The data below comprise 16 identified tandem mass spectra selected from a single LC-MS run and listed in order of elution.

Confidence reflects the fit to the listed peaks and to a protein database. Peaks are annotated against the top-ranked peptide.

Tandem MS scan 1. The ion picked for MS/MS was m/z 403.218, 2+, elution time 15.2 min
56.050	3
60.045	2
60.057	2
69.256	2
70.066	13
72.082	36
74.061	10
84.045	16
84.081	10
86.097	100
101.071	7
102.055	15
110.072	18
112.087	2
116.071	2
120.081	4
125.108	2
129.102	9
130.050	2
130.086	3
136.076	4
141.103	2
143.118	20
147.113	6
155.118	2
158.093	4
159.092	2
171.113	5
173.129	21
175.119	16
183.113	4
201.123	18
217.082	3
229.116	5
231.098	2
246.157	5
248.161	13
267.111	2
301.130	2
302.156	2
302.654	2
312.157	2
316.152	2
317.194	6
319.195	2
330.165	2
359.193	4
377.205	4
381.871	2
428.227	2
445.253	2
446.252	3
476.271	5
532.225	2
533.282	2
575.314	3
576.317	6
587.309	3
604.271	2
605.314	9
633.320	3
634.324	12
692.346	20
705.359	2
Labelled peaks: 147.113 -> y1 +K; 248.161 -> y2 +T; 377.205 -> y3 +E; 476.271 -> y4 +V; 605.314 -> y5 +E; 692.346 -> y6 +S; 201.123 -> b2 +LS; 330.165 -> b3 +E; 129.102 -> y1-H2O; 130.086 -> y1-NH3; 359.193 -> y3-H2O; 587.309 -> y5-H2O; 183.113 -> b2-H2O; 312.157 -> b3-H2O; 173.129 -> a2; 217.082 -> int(SE); 229.116 -> int(EV); 231.098 -> int(ET); 316.152 -> int(SEV); 60.045 -> immonium S; 72.082 -> immonium V; 74.061 -> immonium T; 84.045 -> immonium E-H2O; 84.081 -> immonium K-NH3; 86.097 -> immonium L/I; 102.055 -> immonium E
First choice: LSEVETK
Confidence: very high, 99%
Theoretical neutral mass: 804.4229 Da

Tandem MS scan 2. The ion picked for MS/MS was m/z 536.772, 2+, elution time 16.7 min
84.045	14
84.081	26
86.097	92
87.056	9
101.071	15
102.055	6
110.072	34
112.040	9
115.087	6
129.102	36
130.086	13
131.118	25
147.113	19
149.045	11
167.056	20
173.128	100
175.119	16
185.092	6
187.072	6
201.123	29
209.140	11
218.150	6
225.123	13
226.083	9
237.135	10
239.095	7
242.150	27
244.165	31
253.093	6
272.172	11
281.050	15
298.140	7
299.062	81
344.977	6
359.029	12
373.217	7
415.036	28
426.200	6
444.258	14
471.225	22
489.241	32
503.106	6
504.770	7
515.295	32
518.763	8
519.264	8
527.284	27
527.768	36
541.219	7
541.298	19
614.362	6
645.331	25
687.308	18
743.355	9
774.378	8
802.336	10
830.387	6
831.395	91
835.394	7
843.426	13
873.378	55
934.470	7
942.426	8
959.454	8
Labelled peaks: 175.119 -> y1 +R; 272.172 -> y2 +P; 373.217 -> y3 +T; 444.258 -> y4 +A; 515.295 -> y5 +A; 614.362 -> y6 +V; 843.426 -> y8 +DN; 541.219 -> b5-NH3; 101.071 -> a1; 527.768 -> precursor-H2O^2; 84.045 -> immonium Q-NH3; 87.056 -> immonium N
First choice: QTDNVAATPR
Confidence: high, 90%
Theoretical neutral mass: 1071.5309 Da

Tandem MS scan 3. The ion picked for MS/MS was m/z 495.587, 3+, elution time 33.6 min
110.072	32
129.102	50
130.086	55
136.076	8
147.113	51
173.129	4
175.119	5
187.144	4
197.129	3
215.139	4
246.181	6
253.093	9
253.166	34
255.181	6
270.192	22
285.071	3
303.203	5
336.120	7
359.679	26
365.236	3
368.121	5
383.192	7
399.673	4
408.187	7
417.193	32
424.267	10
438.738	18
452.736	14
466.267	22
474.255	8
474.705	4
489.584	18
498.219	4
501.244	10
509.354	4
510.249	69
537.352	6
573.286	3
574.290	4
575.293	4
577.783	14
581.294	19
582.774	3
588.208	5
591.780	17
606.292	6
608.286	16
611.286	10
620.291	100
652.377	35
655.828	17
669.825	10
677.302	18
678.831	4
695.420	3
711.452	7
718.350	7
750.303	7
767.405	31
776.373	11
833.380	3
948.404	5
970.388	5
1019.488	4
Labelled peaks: 147.113 -> y1 +K; 246.181 -> y2 +V; 303.203 -> y3 +G; 466.267 -> y4 +Y; 581.294 -> y5 +D; 718.350 -> y6 +H; 359.679 -> y6^2; 833.380 -> y7 +D; 417.193 -> y7^2; 948.404 -> y8 +D; 474.705 -> y8^2; 608.286 -> y11^2 +PGI; 270.192 -> b2 +LR; 424.267 -> b4 +PG; 537.352 -> b5 +I; 652.377 -> b6 +D; 767.405 -> b7 +D; 452.736 -> b8^2 +H; 1019.488 -> b9 +D; 510.249 -> b9^2; 591.780 -> b10^2 +Y; 620.291 -> b11^2 +G; 669.825 -> b12^2 +V; 129.102 -> y1-H2O; 130.086 -> y1-NH3; 408.187 -> y7-H2O^2; 253.166 -> b2-NH3; 175.119 -> b3-H2O^2; 501.244 -> b9-H2O^2; 582.774 -> b10-H2O^2; 611.286 -> b11-H2O^2; 509.354 -> a5; 489.584 -> precursor-H2O^3; 253.093 -> int(DH); 336.120 -> int(DYG); 368.121 -> int(DDH); 383.192 -> int(PGID); 498.219 -> int(PGIDD); 110.072 -> immonium H; 136.076 -> immonium Y
First choice: LRPGIDDHDYGVK
Confidence: very high, 99%
Theoretical neutral mass: 1483.7419 Da

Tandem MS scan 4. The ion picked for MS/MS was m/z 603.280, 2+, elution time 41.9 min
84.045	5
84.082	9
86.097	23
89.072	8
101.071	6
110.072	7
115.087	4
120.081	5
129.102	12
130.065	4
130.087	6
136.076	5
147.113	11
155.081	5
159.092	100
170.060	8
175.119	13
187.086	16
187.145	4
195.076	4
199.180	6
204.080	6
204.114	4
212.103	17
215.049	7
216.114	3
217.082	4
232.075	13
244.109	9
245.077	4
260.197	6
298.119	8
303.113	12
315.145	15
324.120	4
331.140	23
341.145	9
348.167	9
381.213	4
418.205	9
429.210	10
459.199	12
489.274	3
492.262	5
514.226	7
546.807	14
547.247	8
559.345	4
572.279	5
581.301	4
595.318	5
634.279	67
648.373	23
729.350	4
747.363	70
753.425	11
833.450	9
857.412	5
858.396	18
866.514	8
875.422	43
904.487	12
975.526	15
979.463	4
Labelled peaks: 175.119 -> y1 +R; 418.205 -> y3 +NE; 547.247 -> y4 +E; 634.279 -> y5 +S; 747.363 -> y6 +L; 875.422 -> y7 +Q; 331.140 -> b3 +SGW; 459.199 -> b4 +Q; 572.279 -> b5 +L; 729.350 -> y6-H2O; 857.412 -> y7-H2O; 858.396 -> y7-NH3; 429.210 -> y7-H2O^2; 216.114 -> int(GW-CO); 217.082 -> int(SE); 244.109 -> int(GW); 315.145 -> int(WQ); 84.045 -> immonium E-H2O; 86.097 -> immonium L/I; 101.071 -> immonium Q; 159.092 -> immonium W
First choice: SGWQLSENER
Confidence: very high, 99%
Theoretical neutral mass: 1204.5473 Da

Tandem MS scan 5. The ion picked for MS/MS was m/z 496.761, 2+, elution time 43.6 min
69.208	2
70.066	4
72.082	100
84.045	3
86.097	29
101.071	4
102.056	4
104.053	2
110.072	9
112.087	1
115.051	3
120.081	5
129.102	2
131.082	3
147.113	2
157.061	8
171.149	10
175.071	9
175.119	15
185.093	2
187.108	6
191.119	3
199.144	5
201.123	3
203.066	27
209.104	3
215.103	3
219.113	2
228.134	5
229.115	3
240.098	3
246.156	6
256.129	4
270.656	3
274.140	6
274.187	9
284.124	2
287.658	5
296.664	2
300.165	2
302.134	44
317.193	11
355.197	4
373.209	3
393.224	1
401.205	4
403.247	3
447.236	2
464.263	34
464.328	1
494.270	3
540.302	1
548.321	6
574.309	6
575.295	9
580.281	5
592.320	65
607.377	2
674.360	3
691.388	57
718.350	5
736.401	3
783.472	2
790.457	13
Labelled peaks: 175.119 -> y1 +R; 246.156 -> y2 +A; 317.193 -> y3 +A; 464.263 -> y4 +F; 592.320 -> y5 +Q; 296.664 -> y5^2; 691.388 -> y6 +V; 790.457 -> y7 +V; 203.066 -> b2 +SD; 302.134 -> b3 +V; 401.205 -> b4 +V; 300.165 -> y3-NH3; 447.236 -> y4-NH3; 575.295 -> y5-NH3; 674.360 -> y6-NH3; 284.124 -> b3-H2O; 175.071 -> a2; 274.140 -> a3; 373.209 -> a4; 171.149 -> int(VV-CO); 187.108 -> int(DV-CO); 191.119 -> int(FA-CO); 199.144 -> int(VV); 215.103 -> int(DV); 219.113 -> int(FA); 228.134 -> int(VQ); 72.082 -> immonium V; 84.045 -> immonium Q-NH3; 101.071 -> immonium Q; 112.087 -> immonium R-NH3; 120.081 -> immonium F
First choice: SDVVQFAAR
Confidence: very high, 99%
Theoretical neutral mass: 991.5087 Da

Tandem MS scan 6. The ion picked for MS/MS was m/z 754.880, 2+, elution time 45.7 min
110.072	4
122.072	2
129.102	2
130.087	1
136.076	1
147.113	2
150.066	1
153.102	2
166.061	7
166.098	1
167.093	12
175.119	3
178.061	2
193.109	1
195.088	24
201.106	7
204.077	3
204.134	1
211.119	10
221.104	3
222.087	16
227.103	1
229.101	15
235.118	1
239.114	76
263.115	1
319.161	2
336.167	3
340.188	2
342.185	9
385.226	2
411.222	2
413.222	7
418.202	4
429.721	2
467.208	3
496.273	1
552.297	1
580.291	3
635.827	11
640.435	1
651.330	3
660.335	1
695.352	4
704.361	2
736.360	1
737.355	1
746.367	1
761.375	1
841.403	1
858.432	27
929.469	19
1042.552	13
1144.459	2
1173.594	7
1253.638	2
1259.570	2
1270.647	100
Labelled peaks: 175.119 -> y1 +R; 418.202 -> y4 +GGE; 660.335 -> y6 +LE; 761.375 -> y7 +T; 858.432 -> y8 +P; 429.721 -> y8^2; 929.469 -> y9 +A; 1042.552 -> y10 +I; 1173.594 -> y11 +M; 1270.647 -> y12 +P; 635.827 -> y12^2; 704.361 -> y13^2 +H; 239.114 -> b2 +TH; 336.167 -> b3 +P; 467.208 -> b4 +M; 580.291 -> b5 +I; 651.330 -> b6 +A; 841.403 -> y8-NH3; 695.352 -> y13-H2O^2; 221.104 -> b2-H2O; 211.119 -> a2; 552.297 -> a5; 746.367 -> precursor-NH3^2; 201.106 -> int(PM-CO); 229.101 -> int(PM); 235.118 -> int(HP); 342.185 -> int(PMI); 413.222 -> int(PMIA); 110.072 -> immonium H
First choice: THPMIAPTLEGGER
Confidence: very high, 99%
Theoretical neutral mass: 1507.7453 Da

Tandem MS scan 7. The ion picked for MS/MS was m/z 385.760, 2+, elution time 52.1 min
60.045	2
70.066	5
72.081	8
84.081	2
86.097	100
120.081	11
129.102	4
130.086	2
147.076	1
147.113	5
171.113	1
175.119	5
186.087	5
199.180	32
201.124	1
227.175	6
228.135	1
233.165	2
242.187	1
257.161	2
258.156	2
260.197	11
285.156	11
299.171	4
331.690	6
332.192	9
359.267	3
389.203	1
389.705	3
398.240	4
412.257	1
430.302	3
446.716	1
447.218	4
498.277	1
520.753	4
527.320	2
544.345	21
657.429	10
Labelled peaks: 147.113 -> y1 +K; 260.197 -> y2 +L; 359.267 -> y3 +V; 430.302 -> y4 +A; 544.345 -> y5 +N; 657.429 -> y6 +L; 227.175 -> b2 +LL; 412.257 -> b4 +NA; 129.102 -> y1-H2O; 130.086 -> y1-NH3; 242.187 -> y2-H2O; 527.320 -> y5-NH3; 199.180 -> a2; 171.113 -> int(AV); 186.087 -> int(NA); 228.135 -> int(LN); 285.156 -> int(NAV); 299.171 -> int(LNA); 398.240 -> int(LNAV); 72.081 -> immonium V; 84.081 -> immonium K-NH3; 86.097 -> immonium L/I
First choice: LLNAVLK
Confidence: very high, 99%
Theoretical neutral mass: 769.5062 Da

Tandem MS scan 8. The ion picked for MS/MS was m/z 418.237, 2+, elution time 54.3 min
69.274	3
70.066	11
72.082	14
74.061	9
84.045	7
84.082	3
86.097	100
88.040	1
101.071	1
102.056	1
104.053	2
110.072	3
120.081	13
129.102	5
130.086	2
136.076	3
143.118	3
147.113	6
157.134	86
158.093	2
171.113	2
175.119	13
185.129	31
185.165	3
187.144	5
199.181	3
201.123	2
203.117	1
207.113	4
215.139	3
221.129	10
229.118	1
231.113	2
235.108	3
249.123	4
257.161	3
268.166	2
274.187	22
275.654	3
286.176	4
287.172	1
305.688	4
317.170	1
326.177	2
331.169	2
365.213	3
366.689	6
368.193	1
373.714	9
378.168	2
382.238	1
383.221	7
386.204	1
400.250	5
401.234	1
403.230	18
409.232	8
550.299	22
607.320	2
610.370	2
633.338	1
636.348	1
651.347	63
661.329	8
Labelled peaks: 175.119 -> y1 +R; 274.187 -> y2 +V; 403.230 -> y3 +E; 550.299 -> y4 +F; 275.654 -> y4^2; 651.347 -> y5 +T; 326.177 -> y5^2; 185.129 -> b2 +AL; 286.176 -> b3 +T; 158.093 -> y1-NH3; 257.161 -> y2-NH3; 386.204 -> y3-NH3; 633.338 -> y5-H2O; 317.170 -> y5-H2O^2; 373.714 -> y6-H2O^2; 268.166 -> b3-H2O; 157.134 -> a2; 409.232 -> precursor-H2O^2; 187.144 -> int(LT-CO); 201.123 -> int(EV-CO); 215.139 -> int(LT); 221.129 -> int(TF-CO); 229.118 -> int(EV); 231.113 -> int(TF-H2O); 249.123 -> int(TF); 378.168 -> int(TFE); 72.082 -> immonium V; 74.061 -> immonium T; 84.045 -> immonium E-H2O; 86.097 -> immonium L/I; 102.056 -> immonium E; 120.081 -> immonium F
First choice: ALTFEVR
Confidence: very high, 98%
Theoretical neutral mass: 834.4600 Da

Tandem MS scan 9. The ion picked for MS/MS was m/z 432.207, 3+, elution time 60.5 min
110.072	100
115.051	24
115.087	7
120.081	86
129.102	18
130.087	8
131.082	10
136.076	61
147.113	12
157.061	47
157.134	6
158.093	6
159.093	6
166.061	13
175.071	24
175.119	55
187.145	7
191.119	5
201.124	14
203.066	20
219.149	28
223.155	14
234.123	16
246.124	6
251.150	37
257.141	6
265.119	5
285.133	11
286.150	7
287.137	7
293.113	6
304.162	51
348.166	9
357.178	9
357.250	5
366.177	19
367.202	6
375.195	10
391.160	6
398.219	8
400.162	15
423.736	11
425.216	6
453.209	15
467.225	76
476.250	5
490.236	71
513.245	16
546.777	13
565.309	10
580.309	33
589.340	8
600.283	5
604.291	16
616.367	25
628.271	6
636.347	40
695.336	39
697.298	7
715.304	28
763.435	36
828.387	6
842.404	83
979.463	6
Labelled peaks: 175.119 -> y1 +R; 304.162 -> y2 +E; 467.225 -> y3 +Y; 580.309 -> y4 +L; 695.336 -> y5 +D; 842.404 -> y6 +F; 979.463 -> y7 +H; 490.236 -> y7^2; 546.777 -> y8^2 +L; 604.291 -> y9^2 +D; 203.066 -> b2 +SD; 453.209 -> b4 +LH; 600.283 -> b5 +F; 715.304 -> b6 +D; 828.387 -> b7 +L; 158.093 -> y1-NH3; 286.150 -> y2-H2O; 287.137 -> y2-NH3; 697.298 -> b6-H2O; 175.071 -> a2; 425.216 -> a4; 223.155 -> int(LH-CO); 251.150 -> int(LH); 257.141 -> int(HF-CO); 265.119 -> int(YE-CO); 285.133 -> int(HF); 293.113 -> int(YE); 366.177 -> int(DLH); 398.219 -> int(LHF); 400.162 -> int(HFD); 513.245 -> int(DLHF); 110.072 -> immonium H; 120.081 -> immonium F; 136.076 -> immonium Y
First choice: SDLHFDLYER
Confidence: very high, 99%
Theoretical neutral mass: 1293.5990 Da

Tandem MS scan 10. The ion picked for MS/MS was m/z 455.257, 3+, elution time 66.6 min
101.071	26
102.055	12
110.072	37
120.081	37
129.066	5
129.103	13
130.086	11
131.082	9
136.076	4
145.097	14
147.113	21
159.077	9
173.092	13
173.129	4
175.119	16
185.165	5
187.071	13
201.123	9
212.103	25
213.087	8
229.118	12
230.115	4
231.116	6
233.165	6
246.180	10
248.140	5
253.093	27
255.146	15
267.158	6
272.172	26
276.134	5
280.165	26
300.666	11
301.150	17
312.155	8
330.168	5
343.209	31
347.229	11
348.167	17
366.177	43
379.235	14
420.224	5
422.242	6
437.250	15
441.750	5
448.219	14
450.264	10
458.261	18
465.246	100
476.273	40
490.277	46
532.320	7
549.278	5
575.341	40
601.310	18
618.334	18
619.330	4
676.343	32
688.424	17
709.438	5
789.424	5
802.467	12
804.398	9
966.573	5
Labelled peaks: 147.113 -> y1 +K; 246.180 -> y2 +V; 347.229 -> y3 +T; 476.273 -> y4 +E; 575.341 -> y5 +V; 688.424 -> y6 +L; 802.467 -> y7 +N; 450.264 -> y8^2 +P; 253.093 -> b2 +HD; 366.177 -> b3 +L; 465.246 -> b4 +V; 676.343 -> b6 +PN; 789.424 -> b7 +L; 129.103 -> y1-H2O; 130.086 -> y1-NH3; 458.261 -> y4-H2O; 441.750 -> y8-NH3^2; 348.167 -> b3-H2O; 437.250 -> a4; 173.129 -> int(TV-CO); 201.123 -> int(TV); 212.103 -> int(PN); 229.118 -> int(DL); 312.155 -> int(VET-H2O); 330.168 -> int(VET); 102.055 -> immonium E; 110.072 -> immonium H
First choice: HDLVPNLVETVK
Confidence: very high, 99%
Theoretical neutral mass: 1362.7507 Da
Probably co-isolated: TAQFIGEQFAPR (3+), giving 173.092 -> b2; 175.119 -> y1; 272.172 -> y2; 301.150 -> b3; 343.209 -> y3; 448.219 -> b4; 490.277 -> y4; 618.334 -> y5; 804.398 -> y7

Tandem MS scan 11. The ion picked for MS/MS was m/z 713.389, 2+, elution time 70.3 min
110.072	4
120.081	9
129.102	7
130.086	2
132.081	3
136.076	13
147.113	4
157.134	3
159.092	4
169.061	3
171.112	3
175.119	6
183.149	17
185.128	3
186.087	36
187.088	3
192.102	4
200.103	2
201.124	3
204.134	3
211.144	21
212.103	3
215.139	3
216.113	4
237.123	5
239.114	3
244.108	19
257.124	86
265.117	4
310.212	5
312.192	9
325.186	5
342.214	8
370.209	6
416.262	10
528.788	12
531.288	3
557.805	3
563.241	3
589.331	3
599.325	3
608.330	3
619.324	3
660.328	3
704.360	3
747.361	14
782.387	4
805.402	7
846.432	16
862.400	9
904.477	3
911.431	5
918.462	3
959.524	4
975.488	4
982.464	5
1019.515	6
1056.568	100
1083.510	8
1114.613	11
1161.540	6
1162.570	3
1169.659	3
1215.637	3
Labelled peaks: 175.119 -> y1 +R; 416.262 -> y4 +GLA; 531.288 -> y5 +D; 660.328 -> y6 +E; 747.361 -> y7 +S; 846.432 -> y8 +V; 959.524 -> y9 +I; 1056.568 -> y10 +P; 528.788 -> y10^2; 1169.659 -> y11 +L; 186.087 -> b2 +AN; 257.124 -> b3 +A; 370.209 -> b4 +L; 342.214 -> y3-NH3; 169.061 -> b2-NH3; 239.114 -> b3-H2O; 157.134 -> int(AL-CO); 171.112 -> int(GL); 183.149 -> int(LP-CO); 185.128 -> int(AL); 211.144 -> int(LP); 310.212 -> int(PIV); 187.088 -> b2 13C
First choice: ANALPIVSEDGLAR
Confidence: very high, 99%
Theoretical neutral mass: 1424.7623 Da

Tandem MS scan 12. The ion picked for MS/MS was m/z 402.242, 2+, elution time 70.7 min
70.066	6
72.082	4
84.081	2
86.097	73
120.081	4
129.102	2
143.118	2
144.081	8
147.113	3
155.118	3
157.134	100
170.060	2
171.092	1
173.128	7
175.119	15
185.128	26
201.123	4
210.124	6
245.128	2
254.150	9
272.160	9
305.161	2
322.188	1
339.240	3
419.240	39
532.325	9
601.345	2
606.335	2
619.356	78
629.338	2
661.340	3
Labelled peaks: 175.119 -> y1 +R; 322.188 -> y2 +F; 419.240 -> y3 +P; 532.325 -> y4 +L; 619.356 -> y5 +S; 185.128 -> b2 +AL; 272.160 -> b3 +S; 305.161 -> y2-NH3; 601.345 -> y5-H2O; 254.150 -> b3-H2O; 157.134 -> a2; 173.128 -> int(LS-CO); 201.123 -> int(LS); 245.128 -> int(PF); 70.066 -> immonium P; 86.097 -> immonium L/I; 120.081 -> immonium F
First choice: ALSLPFR
Confidence: very high, 99%
Theoretical neutral mass: 802.4701 Da

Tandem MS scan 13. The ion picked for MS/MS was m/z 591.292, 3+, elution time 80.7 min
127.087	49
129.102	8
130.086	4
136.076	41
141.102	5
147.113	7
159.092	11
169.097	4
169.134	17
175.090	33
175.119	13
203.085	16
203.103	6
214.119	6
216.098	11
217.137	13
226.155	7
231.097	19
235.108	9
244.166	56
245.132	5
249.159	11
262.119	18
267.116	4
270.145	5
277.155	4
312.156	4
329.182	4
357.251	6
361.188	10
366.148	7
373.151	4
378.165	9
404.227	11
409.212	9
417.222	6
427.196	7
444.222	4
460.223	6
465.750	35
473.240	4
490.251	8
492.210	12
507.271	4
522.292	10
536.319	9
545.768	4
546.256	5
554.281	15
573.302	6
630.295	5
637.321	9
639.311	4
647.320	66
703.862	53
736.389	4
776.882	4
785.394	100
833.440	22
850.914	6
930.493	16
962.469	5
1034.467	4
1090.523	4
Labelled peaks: 175.119 -> y1 +R; 536.319 -> y4 +TLF; 404.227 -> y6^2 +RD; 490.251 -> y8^2 +GD; 554.281 -> y9^2 +Q; 647.320 -> y10^2 +W; 703.862 -> y11^2 +L; 785.394 -> y12^2 +Y; 850.914 -> y13^2 +M; 203.085 -> b2 +AM; 366.148 -> b3 +Y; 962.469 -> y8-NH3; 1090.523 -> y9-NH3; 545.768 -> y9-NH3^2; 776.882 -> y12-NH3^2; 175.090 -> a2; 249.159 -> int(YL-CO); 277.155 -> int(YL); 136.076 -> immonium Y; 159.092 -> immonium W
First choice: AMYLWQGDRDTLFR
Confidence: very high, 99%
Theoretical neutral mass: 1770.8512 Da

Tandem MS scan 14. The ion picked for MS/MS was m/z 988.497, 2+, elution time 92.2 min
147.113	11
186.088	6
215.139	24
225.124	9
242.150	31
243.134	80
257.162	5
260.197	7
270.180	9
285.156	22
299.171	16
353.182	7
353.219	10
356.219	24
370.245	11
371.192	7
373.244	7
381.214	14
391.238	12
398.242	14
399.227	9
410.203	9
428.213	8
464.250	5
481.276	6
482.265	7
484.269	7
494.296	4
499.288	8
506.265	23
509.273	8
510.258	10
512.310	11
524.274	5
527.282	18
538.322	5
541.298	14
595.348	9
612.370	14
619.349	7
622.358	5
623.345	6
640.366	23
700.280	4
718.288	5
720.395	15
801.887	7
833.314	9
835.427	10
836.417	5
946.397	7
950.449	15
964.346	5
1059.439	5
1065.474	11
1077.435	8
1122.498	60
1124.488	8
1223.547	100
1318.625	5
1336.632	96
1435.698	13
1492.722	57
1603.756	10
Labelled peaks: 147.113 -> y1 +K; 260.197 -> y2 +I; 391.238 -> y3 +M; 506.265 -> y4 +D; 619.349 -> y5 +I; 720.395 -> y6 +T; 835.427 -> y7 +D; 950.449 -> y8 +D; 1065.474 -> y9 +D; 1122.498 -> y10 +G; 1223.547 -> y11 +T; 1336.632 -> y12 +I; 1435.698 -> y13 +V; 1492.722 -> y14 +G; 243.134 -> b2 +LE; 356.219 -> b3 +L; 541.298 -> b5 +QG; 640.366 -> b6 +V; 1318.625 -> y12-H2O; 1603.756 -> y15-NH3; 801.887 -> y15-H2O^2; 225.124 -> b2-H2O; 524.274 -> b5-NH3; 622.358 -> b6-H2O; 623.345 -> b6-NH3; 215.139 -> a2; 612.370 -> a6; 186.088 -> int(QG); 242.150 -> int(LQ); 270.180 -> int(GVI); 285.156 -> int(QGV); 299.171 -> int(LQG); 353.182 -> int(ELQ-H2O); 371.192 -> int(ELQ); 398.242 -> int(LQGV); 428.213 -> int(ELQG)
First choice: LELQGVITGDDDTIDMIK
Confidence: very high, 99%
Theoretical neutral mass: 1974.9820 Da

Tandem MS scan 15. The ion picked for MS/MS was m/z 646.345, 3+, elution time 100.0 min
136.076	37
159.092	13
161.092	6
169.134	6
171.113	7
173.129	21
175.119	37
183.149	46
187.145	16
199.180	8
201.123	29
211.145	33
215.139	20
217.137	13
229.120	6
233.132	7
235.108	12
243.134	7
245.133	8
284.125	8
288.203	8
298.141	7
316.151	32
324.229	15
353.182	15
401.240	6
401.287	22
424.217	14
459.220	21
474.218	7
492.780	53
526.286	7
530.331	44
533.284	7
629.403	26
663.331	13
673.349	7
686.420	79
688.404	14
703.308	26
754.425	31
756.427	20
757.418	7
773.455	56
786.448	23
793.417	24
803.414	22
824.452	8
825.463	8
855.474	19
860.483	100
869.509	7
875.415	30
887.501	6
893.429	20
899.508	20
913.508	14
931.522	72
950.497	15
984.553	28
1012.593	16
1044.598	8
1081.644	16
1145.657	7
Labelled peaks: 175.119 -> y1 +R; 288.203 -> y2 +I; 401.287 -> y3 +L; 530.331 -> y4 +E; 629.403 -> y5 +V; 686.420 -> y6 +G; 773.455 -> y7 +S; 860.483 -> y8 +S; 931.522 -> y9 +A; 1044.598 -> y10 +L; 1145.657 -> y11 +T; 201.123 -> b2 +LS; 316.151 -> b3 +D; 663.331 -> b6 +LYA; 893.429 -> b8 +ET; 756.427 -> y7-NH3; 913.508 -> y9-H2O; 298.141 -> b3-H2O; 875.415 -> b8-H2O; 173.129 -> a2; 187.145 -> int(TL-CO); 215.139 -> int(TL); 229.120 -> int(DL); 235.108 -> int(YA); 243.134 -> int(EL); 136.076 -> immonium Y
First choice: LSDLYAETLASSGVELIR
Confidence: very high, 99%
Theoretical neutral mass: 1936.0153 Da

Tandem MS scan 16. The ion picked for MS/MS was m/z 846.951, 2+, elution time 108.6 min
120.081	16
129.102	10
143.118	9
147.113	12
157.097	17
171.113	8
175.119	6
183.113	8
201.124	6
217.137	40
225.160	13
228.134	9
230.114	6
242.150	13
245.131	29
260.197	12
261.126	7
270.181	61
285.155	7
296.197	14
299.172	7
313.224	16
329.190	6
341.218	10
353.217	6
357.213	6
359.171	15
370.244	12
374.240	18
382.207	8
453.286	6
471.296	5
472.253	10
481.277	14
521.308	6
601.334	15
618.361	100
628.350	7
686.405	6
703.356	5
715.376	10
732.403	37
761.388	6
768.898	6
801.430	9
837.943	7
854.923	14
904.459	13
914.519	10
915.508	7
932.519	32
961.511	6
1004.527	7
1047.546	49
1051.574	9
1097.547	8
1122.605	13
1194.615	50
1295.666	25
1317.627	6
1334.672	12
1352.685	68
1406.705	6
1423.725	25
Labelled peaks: 147.113 -> y1 +K; 260.197 -> y2 +L; 374.240 -> y3 +N; 521.308 -> y4 +F; 618.361 -> y5 +P; 732.403 -> y6 +N; 932.519 -> y8 +SL; 1047.546 -> y9 +D; 1194.615 -> y10 +F; 1295.666 -> y11 +T; 1352.685 -> y12 +G; 1423.725 -> y13 +A; 157.097 -> b2 +VG; 270.181 -> b3 +L; 341.218 -> b4 +A; 761.388 -> b8; 357.213 -> y3-NH3; 601.334 -> y5-NH3; 715.376 -> y6-NH3; 1334.672 -> y12-H2O; 1406.705 -> y13-NH3; 703.356 -> y13-H2O^2; 481.277 -> b6-H2O; 628.350 -> b7-H2O; 129.102 -> a2; 313.224 -> a4; 837.943 -> precursor-H2O^2; 143.118 -> int(GL-CO); 171.113 -> int(GL); 183.113 -> int(SL-H2O); 201.124 -> int(SL); 228.134 -> int(LN); 230.114 -> int(AGT); 242.150 -> int(GLA); 299.172 -> int(GLAG); 359.171 -> int(NPF); 472.253 -> int(LNPF); 120.081 -> immonium F
First choice: VGLAGTFDSLNPFNLK
Confidence: very high, 99%
Theoretical neutral mass: 1691.8883 Da

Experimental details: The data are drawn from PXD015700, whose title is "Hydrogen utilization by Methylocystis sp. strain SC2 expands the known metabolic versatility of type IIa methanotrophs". The sample under study is from Methylocystis hydrogenophila. Digested with trypsin. Mass spectrometer used: Q Exactive.